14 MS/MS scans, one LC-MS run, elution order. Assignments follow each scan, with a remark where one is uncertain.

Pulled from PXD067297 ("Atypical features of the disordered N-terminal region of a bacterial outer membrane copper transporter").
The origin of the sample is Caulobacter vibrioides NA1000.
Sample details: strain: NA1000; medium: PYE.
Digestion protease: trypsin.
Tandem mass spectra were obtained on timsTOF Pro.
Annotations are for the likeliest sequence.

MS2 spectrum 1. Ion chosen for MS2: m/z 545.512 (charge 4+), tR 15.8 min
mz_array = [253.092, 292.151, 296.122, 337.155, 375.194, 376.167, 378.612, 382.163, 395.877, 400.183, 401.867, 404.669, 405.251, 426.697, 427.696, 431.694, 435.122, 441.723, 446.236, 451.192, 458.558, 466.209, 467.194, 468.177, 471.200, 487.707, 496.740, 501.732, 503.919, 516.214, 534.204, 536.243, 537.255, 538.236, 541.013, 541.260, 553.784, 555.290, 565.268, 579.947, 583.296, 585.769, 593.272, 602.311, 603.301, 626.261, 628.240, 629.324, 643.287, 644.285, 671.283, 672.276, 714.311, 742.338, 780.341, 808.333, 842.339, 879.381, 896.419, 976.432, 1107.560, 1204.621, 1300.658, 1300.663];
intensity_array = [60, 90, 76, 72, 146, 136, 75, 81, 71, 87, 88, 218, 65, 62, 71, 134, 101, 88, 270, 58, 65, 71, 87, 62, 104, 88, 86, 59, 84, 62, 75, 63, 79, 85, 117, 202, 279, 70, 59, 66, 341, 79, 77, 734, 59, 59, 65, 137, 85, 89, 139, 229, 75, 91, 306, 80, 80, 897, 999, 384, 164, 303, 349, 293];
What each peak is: 375.194: y3 +AER, 446.236: y4 +A, 583.296: y5 +H, 292.151: y5²⁺, 400.183: y7²⁺ +TD, 896.419: y8 +P, 553.784: y10²⁺ +PI, 602.311: y11²⁺ +P, 1300.663: y12 +P, 671.283: b6, 808.333: b7 +H, 404.669: b7²⁺, 879.381: b8 +A, 976.432: b9 +P, 537.255: b10²⁺ +P, 585.769: b11²⁺ +P, 496.740: y9-NH3²⁺, 516.214: b5-H2O, 643.287: a6, 541.013: prec-H2O⁴⁺, 541.260: prec-NH3⁴⁺, 253.092: DH internal, 405.251: PPPI internal, 451.192: PTDH internal, 593.272: PTDHAA internal
Peptide: AGHHMHHAPPPIPTDHAAER
Match probability: 0.99
Bonds covered: 11 of 19; Measured neutral mass: 2178.019 Da; Termini: one end was not made by the enzyme; Residues the ladder does not order: A1-H6, T14-D15, A18-R20

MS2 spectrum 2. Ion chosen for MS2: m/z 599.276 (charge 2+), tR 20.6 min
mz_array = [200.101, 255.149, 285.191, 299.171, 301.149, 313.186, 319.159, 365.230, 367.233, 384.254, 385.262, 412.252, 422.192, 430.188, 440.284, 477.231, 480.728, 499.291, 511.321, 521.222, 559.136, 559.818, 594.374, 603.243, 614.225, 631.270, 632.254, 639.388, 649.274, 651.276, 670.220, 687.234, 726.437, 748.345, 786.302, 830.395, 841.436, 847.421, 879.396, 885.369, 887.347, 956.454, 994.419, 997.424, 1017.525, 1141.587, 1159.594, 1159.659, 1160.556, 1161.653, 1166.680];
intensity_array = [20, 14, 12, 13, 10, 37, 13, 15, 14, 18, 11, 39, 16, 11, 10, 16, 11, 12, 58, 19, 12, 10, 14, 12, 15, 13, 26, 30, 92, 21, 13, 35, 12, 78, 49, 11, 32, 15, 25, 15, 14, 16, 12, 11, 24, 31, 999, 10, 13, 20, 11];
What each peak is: 319.159: y3 +DGK, 687.234: y6 +QSD(k), 786.302: y7 +V, 885.369: y8 +V, 200.101: b3 +AAG, 313.186: b4 +L, 412.252: b5 +V, 511.321: b6 +V, 639.388: b7 +Q, 879.396: b9 +SD(k), 994.419: b10 +D, 301.149: y3-H2O, 285.191: a4
Peptide: AAGLVVQSDDGK plus a potassium ion in place of a proton (+37.956 Da), site not determined
Match probability: 0.90
Measured neutral mass: 1196.537 Da

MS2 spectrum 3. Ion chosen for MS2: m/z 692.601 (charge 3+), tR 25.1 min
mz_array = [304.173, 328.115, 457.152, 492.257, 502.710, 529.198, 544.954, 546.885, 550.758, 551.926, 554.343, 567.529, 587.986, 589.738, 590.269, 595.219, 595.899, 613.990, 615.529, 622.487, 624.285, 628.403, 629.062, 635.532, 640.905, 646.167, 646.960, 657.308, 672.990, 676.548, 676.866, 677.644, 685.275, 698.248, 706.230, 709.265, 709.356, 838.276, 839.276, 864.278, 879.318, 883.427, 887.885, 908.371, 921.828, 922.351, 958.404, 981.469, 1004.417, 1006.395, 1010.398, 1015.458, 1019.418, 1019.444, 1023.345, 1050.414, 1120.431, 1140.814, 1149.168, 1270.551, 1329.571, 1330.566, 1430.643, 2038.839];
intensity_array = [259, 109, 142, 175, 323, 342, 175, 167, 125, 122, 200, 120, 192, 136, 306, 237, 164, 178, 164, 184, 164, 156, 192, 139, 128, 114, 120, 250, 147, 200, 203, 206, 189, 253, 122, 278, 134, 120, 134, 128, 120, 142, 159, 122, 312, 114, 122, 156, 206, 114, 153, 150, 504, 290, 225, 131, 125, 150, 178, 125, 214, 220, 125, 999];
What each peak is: 590.269: y5, 1004.417: y9, 502.710: y9²⁺, 1329.571: y12 +PLD, 1430.643: y13 +T, 646.167: b5, 1330.566: y12 M+1
Peptide: YAEDETPLDPDSDC(cam)PASR with a potassium ion in place of a proton (+37.956 Da) (unlocalised)
Match probability: 0.40
Also possible: something unlisted, 0.60
Measured neutral mass: 2074.781 Da

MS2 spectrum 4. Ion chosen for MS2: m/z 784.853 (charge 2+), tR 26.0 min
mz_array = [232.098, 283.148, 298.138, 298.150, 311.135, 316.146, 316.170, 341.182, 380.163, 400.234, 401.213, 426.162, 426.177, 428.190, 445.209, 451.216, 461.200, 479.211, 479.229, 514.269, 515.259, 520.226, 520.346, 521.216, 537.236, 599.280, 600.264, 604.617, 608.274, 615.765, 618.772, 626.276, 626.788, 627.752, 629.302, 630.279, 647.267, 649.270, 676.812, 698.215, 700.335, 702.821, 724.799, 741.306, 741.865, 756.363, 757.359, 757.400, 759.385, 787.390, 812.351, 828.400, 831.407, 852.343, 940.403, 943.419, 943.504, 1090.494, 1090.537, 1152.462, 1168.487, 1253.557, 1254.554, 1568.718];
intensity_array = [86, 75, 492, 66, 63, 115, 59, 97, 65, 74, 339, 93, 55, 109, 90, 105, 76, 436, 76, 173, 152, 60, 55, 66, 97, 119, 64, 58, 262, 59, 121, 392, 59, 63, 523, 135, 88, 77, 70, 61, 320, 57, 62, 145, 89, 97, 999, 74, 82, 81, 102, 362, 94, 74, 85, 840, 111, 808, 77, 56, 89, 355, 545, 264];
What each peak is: 401.213: y3 +PQ(deam)R, 515.259: y4 +N, 629.302: y5 +N, 700.335: y6 +A, 757.359: y7 +G, 828.400: y8 +A, 943.419: y9 +D, 1090.494: y10 +F, 1253.557: y11 +Y, 676.812: y12²⁺ +V, 316.146: b3 +DTV, 479.211: b4 +Y, 626.276: b5 +F, 741.306: b6 +D, 812.351: b7 +A, 940.403: b9 +GA, 1168.487: b11 +NN, 537.236: y10-NH3²⁺, 618.772: y11-NH3²⁺, 298.138: b3-H2O, 461.200: b4-H2O, 608.274: b5-H2O, 451.216: a4, 426.162: YFD internal, 1254.554: y11 M+1
Peptide: DTVYFDAGANNPQ(deam)R
Match probability: 0.95
Bonds covered: 10 of 13; Measured neutral mass: 1567.691 Da; Residues the ladder does not order: D1-T2, P12-R14

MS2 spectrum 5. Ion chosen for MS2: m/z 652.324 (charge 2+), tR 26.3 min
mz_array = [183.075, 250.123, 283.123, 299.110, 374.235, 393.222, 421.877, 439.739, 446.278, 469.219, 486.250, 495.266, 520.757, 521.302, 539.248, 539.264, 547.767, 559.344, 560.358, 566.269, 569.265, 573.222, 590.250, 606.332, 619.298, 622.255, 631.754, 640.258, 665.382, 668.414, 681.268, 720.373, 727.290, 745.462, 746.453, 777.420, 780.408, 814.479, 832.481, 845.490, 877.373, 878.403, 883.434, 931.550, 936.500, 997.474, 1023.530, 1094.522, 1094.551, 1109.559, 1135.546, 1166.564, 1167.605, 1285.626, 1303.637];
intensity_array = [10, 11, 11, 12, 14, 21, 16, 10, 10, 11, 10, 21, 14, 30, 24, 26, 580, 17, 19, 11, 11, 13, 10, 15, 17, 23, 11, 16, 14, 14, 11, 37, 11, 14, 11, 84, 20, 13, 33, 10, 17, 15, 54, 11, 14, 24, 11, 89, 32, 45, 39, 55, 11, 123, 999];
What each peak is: 439.739: y8²⁺, 1109.559: y11 +SSG, 1166.564: y12 +G, 640.258: b7, 622.255: b7-H2O, 1303.637: prec
Peptide: HGSSGVDGLAFTR
Match probability: 0.65
Also possible: something unlisted, 0.35
Measured neutral mass: 1302.633 Da

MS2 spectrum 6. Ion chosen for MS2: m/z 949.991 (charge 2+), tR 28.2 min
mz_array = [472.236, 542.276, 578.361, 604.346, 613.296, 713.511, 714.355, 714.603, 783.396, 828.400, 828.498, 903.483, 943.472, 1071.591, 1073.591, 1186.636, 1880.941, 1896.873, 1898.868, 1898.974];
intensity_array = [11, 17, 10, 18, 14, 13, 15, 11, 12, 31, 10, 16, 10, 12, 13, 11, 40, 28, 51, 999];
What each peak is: 604.346: y6, 903.483: y9 +IAD, 1071.591: y11 +PA, 783.396: y16²⁺, 542.276: b5, 714.355: b7 +AT, 828.400: b8 +N, 1898.974: prec
Peptide: IGYHAATNPAIADASGLTR
Match probability: 0.90
Bonds covered: 6 of 18; Measured neutral mass: 1897.967 Da; Termini: one end was not made by the enzyme; Residues the ladder does not order: I1-Y3, H4-A5, A6-T7, P9-A10, I11-D13, A14-R19

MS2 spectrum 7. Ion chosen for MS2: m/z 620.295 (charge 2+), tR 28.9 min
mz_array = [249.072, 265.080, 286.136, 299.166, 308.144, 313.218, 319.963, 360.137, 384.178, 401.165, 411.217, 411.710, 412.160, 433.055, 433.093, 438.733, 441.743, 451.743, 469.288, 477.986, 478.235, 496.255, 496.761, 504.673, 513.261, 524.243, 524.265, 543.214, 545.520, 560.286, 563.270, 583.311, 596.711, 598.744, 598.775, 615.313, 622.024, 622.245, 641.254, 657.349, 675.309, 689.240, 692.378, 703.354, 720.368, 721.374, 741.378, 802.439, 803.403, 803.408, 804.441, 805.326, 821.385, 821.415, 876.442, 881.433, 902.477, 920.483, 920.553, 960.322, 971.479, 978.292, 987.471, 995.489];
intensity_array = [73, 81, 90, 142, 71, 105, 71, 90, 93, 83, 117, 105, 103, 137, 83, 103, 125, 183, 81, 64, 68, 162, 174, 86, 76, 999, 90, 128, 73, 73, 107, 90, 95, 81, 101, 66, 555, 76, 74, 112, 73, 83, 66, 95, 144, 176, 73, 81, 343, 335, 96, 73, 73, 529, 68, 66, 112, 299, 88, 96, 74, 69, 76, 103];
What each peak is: 249.072: y2 +DD, 524.243: b5, 720.368: b7 +PV, 821.415: b8 +T, 920.483: b9 +V, 401.165: y4-H2O, 803.403: b8-H2O, 902.477: b9-H2O, 451.743: b9-H2O²⁺, 496.255: a5, 583.311: PVTVAD internal
Peptide: DHTGLPVTVADD
Match probability: 0.85
Also possible: something unlisted, 0.15
Bonds covered: 5 of 11; Measured neutral mass: 1238.575 Da; Termini: one end was not made by the enzyme; Residues the ladder does not order: D1-L5, P6-V7

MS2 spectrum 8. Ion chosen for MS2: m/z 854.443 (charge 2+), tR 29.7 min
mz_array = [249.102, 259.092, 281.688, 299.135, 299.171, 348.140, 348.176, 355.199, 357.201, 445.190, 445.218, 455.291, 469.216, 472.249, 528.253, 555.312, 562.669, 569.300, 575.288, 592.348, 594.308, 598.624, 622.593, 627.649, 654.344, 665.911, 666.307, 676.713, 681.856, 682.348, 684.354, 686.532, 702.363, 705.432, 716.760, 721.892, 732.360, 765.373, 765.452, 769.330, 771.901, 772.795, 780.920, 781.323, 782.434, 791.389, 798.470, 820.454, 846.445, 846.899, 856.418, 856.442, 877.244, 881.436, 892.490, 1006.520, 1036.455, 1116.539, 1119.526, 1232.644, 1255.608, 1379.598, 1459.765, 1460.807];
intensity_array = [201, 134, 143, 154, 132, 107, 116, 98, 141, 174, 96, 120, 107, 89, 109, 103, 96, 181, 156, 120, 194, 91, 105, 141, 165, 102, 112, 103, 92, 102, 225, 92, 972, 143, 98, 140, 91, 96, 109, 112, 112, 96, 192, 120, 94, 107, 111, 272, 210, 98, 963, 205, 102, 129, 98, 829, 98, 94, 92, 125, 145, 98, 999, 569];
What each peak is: 348.176: y3 +VTE, 702.363: y6 +PEK, 1116.539: y10, 455.291: b4, 592.348: b5 +H, 705.432: b6 +L, 820.454: b7 +D, 1006.520: b9 +AD, 1459.765: b13, 780.920: b14²⁺ +T, 684.354: y6-H2O, 721.892: b13-NH3²⁺, 771.901: b14-H2O²⁺, 355.199: PEK internal, 555.312: PEKVT internal
Peptide: IVIEHLDADPEKVTE
Match probability: 0.99
Bonds covered: 8 of 14; Measured neutral mass: 1706.871 Da; Termini: one end was not made by the enzyme; Residues the ladder does not order: I1-E4, A8-D9, P10-K12

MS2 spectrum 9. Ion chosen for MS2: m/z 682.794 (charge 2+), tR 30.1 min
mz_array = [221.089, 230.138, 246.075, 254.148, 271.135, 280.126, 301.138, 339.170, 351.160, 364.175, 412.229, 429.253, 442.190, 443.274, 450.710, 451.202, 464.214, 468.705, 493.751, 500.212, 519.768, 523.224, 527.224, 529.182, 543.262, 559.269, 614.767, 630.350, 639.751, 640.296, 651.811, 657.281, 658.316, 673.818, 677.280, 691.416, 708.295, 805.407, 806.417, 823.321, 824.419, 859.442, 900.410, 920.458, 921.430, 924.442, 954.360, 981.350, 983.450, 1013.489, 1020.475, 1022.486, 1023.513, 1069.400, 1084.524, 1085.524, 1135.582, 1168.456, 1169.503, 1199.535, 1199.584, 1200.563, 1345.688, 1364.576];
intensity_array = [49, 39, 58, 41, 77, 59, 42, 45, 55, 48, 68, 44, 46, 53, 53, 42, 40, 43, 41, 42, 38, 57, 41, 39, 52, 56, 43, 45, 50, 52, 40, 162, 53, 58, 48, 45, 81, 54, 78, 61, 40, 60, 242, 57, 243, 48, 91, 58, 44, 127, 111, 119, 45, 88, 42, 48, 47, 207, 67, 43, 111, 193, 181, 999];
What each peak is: 708.295: y6, 823.321: y7 +D, 954.360: y8 +M, 1168.456: y10 +VD, 1364.576: prec
Peptide: PVVDMDGDEMTR
Match probability: 0.90
Bonds covered: 4 of 11; Measured neutral mass: 1363.573 Da; Termini: one end was not made by the enzyme; Residues the ladder does not order: P1-V2, V3-D4, G7-R12

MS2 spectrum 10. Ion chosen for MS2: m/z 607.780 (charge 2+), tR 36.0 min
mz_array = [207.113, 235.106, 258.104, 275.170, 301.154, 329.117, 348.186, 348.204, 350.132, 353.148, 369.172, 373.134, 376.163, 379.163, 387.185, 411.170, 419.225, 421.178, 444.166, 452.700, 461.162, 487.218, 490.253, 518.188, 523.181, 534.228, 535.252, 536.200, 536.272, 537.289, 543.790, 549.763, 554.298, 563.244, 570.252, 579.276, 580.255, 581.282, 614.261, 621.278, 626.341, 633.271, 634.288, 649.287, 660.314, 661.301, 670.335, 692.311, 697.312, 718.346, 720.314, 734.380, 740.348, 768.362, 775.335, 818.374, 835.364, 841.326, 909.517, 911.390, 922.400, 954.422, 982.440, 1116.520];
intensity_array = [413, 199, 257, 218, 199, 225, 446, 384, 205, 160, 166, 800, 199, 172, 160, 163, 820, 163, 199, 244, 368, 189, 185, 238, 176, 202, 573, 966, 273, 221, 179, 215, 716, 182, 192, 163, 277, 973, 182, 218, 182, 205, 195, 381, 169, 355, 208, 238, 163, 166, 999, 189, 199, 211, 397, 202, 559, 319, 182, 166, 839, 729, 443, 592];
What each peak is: 633.271: y6, 235.106: b2 +AY, 348.186: b3 +L, 419.225: b4 +A, 768.362: b7 +YAD, 954.422: b9 +AD, 207.113: a2
Peptide: AYLAYADADIE
Match probability: 0.80
Also possible: something unlisted, 0.20
Measured neutral mass: 1213.545 Da

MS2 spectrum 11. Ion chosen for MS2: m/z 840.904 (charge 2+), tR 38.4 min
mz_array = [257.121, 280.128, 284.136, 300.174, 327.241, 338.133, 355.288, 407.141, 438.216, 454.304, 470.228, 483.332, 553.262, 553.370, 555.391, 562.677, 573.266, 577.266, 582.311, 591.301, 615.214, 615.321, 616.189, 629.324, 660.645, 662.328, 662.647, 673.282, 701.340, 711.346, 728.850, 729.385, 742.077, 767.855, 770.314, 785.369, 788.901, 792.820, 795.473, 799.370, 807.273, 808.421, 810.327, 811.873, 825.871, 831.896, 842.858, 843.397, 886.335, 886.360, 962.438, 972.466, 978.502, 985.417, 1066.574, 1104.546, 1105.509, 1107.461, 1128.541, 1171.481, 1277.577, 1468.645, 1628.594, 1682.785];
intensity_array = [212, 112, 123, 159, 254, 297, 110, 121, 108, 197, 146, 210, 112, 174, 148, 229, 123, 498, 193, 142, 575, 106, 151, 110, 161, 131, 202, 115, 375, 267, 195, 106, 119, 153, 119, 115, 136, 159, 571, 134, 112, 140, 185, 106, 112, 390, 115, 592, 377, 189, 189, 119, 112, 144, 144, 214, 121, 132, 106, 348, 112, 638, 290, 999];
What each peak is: 280.128: y2 +FN, 615.214: y5 +PAE(k), 886.335: y8 +AAE, 985.417: y9 +V, 1468.645: y15, 795.473: b9, 1066.574: b12 +AAE, 831.896: prec-H2O²⁺
Peptide: IVLGQGGAVAAEPAEFN and a potassium ion in place of a proton (+37.956 Da), position not fixed by the fragments
Match probability: 0.40
Also possible: something unlisted, 0.60
Measured neutral mass: 1679.793 Da

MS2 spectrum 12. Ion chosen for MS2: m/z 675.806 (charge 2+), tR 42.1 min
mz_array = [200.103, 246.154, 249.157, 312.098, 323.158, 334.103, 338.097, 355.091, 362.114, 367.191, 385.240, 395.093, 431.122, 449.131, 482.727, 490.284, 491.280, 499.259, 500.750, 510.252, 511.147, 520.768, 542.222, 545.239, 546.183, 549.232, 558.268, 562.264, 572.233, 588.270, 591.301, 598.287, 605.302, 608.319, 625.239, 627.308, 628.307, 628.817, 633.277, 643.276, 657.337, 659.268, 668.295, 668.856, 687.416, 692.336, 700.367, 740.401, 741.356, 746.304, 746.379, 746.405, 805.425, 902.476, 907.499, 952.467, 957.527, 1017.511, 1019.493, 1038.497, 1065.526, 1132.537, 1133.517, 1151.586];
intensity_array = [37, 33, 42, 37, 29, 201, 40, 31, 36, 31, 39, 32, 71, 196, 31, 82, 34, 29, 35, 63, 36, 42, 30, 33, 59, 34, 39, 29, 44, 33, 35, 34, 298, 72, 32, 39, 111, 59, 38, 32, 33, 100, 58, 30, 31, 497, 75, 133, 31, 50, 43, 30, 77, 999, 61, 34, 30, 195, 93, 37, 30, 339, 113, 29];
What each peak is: 246.154: y2 +AR, 490.284: y4 +MI, 605.302: y5 +D, 692.336: y6 +S, 805.425: y7 +L, 902.476: y8 +P, 1017.511: y9 +D, 1132.537: y10 +N(deam), 334.103: b3 +SMN(deam), 449.131: b4 +D, 546.183: b5 +P, 659.268: b6 +L, 746.304: b7 +S, 588.270: y5-NH3, 500.750: y9-NH3²⁺, 431.122: b4-H2O
Peptide: SMN(deam)DPLSDMIAR
Match probability: 0.99
Bonds covered: 8 of 11; Measured neutral mass: 1349.597 Da; Residues the ladder does not order: S1-M2, M9-I10, A11-R12

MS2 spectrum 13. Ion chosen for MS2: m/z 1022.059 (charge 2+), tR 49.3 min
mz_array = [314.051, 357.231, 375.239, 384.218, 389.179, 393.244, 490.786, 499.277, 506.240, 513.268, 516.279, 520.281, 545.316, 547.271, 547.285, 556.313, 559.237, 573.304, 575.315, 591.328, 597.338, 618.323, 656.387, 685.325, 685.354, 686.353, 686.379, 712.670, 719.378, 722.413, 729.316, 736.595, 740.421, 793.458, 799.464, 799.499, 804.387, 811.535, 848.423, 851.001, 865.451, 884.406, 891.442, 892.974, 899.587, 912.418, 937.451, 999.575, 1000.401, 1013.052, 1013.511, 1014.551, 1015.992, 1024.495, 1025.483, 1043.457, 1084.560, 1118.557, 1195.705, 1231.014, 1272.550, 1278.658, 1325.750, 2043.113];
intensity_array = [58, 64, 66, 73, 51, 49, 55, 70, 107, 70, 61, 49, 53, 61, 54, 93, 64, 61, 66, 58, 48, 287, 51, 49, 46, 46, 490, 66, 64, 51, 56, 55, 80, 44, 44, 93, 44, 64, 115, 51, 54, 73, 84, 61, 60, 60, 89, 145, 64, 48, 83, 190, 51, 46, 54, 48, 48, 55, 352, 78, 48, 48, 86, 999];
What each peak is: 686.379: y6, 799.464: y7 +L, 999.575: y9 +TV, 1195.705: y11 +PV, 384.218: b4, 547.285: b5 +Y, 618.323: b6 +A, 719.378: b7 +T, 848.423: b8 +Q(deam), 740.421: y14-NH3²⁺, 892.974: y17-NH3²⁺, 1013.052: prec-H2O²⁺, 2043.113: prec
Peptide: LQAAYATQ(deam)PVTVLPISVDR
Match probability: 0.85
Also possible: LQAAYATQPVTVLPISVDR selected as M+1, 0.05
Bonds covered: 8 of 18; Measured neutral mass: 2042.103 Da; Residues the ladder does not order: L1-A4, P9-V10, T11-V12, P14-R19

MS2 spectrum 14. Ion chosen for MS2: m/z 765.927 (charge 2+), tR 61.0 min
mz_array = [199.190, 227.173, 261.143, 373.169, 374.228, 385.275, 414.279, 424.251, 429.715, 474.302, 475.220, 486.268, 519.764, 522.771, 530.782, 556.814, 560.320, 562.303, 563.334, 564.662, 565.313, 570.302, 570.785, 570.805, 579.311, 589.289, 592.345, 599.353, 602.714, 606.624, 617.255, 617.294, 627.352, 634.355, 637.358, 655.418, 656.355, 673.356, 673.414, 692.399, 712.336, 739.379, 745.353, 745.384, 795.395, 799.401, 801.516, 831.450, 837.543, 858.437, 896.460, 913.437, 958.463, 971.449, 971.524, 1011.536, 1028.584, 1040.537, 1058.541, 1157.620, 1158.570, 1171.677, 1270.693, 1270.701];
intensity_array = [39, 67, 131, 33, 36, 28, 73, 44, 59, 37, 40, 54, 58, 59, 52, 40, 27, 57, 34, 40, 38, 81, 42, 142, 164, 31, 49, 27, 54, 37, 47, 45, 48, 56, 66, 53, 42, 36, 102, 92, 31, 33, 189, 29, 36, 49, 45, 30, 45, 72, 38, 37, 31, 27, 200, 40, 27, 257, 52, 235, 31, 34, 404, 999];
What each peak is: 261.143: y2 +IE, 374.228: y3 +L, 560.320: y5 +SV, 673.414: y6 +L, 373.169: b3 +KDE, 617.294: b5 +PF, 745.353: b6 +Q, 858.437: b7 +I, 429.715: b7²⁺, 971.524: b8 +L, 486.268: b8²⁺, 1058.541: b9 +S, 1157.620: b10 +V, 579.311: b10²⁺, 1270.701: b11 +L, 692.399: b12²⁺ +I, 1270.693: y11-NH3, 1040.537: b9-H2O, 570.302: b10-H2O²⁺, 570.805: b10-NH3²⁺, 627.352: b11-NH3²⁺, 227.173: IL internal, 599.353: PFQIL internal
Peptide: KDEPFQILSVLIE
Match probability: 0.99
Bonds covered: 9 of 12; Measured neutral mass: 1529.839 Da; Termini: one end was not made by the enzyme; Residues the ladder does not order: K1-E3, P4-F5